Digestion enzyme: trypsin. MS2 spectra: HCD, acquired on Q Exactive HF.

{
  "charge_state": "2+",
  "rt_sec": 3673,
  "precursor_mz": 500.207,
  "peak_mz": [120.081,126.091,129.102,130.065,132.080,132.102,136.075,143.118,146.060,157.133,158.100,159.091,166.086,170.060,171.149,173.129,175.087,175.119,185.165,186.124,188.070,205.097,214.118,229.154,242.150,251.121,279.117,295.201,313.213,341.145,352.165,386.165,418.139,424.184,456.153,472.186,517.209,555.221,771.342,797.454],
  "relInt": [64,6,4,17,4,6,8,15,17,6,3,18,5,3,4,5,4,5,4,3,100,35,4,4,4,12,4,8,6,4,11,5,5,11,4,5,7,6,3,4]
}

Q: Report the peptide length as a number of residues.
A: Peptide length = 8 residues.

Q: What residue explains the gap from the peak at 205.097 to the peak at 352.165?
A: The gap amounts to 147.068; the matching residue is phenylalanine (F) at residue mass 147.068.

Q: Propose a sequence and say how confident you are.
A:
1) MGDNVMFW	0.98

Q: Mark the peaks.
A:
mz,ion
120.08,F immonium
205.10,y(1)
159.09,W immonium
352.17,y(2)
517.21,b(5)
386.17,internal GDNV
418.14,b(4)

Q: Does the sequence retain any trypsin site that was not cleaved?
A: Zero missed sites.